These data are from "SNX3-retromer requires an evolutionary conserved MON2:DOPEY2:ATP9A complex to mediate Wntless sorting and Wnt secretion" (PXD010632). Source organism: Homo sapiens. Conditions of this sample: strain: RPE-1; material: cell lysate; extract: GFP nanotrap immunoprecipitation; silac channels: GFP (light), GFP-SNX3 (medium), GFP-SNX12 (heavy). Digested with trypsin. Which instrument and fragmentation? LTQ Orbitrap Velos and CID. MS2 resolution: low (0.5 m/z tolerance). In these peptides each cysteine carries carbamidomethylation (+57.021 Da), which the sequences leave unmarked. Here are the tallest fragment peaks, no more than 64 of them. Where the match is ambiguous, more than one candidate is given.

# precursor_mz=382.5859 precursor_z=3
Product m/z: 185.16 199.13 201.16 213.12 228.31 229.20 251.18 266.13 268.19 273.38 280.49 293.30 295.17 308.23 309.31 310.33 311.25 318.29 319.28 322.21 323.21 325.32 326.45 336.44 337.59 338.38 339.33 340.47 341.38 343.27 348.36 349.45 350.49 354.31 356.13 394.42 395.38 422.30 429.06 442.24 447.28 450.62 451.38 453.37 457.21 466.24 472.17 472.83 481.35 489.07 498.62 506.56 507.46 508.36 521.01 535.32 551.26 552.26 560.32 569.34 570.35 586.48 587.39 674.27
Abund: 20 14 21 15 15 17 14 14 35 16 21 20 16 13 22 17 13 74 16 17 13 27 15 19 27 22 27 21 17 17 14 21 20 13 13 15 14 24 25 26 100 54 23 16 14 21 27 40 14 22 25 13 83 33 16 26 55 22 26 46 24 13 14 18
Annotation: 318.29 y(2) | 394.42 y(6)^2+ | 447.28 y(3) | 450.62 y(7)^2+ | 507.46 y(8)^2+ | 560.32 y(4) | 586.48 b(5) | 674.27 y(5)
Proposed sequence: K[Label:2H(4)]ILLNIEHR[Label:13C(6)] [confident]
Modifications: a SILAC label on K1 and a heavy SILAC label on R9; Explained intensity: 25%; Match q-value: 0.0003; Precursor neutral mass: 1144.736 Da; Order not shown by the fragments: H8-R9